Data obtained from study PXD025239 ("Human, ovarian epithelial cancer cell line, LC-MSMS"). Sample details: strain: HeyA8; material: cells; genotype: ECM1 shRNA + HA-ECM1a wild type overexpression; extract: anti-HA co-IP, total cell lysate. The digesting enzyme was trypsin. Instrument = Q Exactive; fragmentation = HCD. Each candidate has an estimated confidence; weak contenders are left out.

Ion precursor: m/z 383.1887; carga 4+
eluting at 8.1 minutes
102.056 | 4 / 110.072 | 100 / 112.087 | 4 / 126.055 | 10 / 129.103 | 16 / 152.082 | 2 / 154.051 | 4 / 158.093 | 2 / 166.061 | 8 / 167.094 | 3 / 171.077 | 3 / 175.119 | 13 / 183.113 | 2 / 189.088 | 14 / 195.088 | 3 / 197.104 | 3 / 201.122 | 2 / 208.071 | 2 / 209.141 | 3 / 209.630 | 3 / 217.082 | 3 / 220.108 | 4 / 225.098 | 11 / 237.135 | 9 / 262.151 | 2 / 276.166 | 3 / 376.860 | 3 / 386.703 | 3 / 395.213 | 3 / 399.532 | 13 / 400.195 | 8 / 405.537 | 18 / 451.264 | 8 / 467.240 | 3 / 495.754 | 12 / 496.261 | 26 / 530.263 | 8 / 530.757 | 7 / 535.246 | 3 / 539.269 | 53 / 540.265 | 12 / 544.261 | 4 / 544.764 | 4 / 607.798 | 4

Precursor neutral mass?
Subtract 1.00728 from the m/z and multiply the result by 4: 1528.726 Da.

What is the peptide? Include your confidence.
SEVHSGGSHRPHSR
Confidence: very strong, 99%

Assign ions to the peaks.
102.056 imm E | 110.072 imm H | 112.087 imm R-NH3 | 158.093 y1-NH3+ | 175.119 y1+ | 189.088 a2+ | 197.104 internal-HS-CO | 209.141 internal-VH-CO | 217.082 b2+ | 225.098 internal-HS | 237.135 internal-VH | 262.151 y2+ | 386.703 y6-NH3++ | 395.213 y6++ | 405.537 y11+++ | 467.240 y8++ | 495.754 y9++ | 496.261 y4+ | 530.263 y10-H2O++ | 530.757 y10-NH3++ | 539.269 y10++ | 607.798 y11++

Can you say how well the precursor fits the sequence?
The calculated m/z equals 383.1884; accordingly, the error equals +0.9 ppm.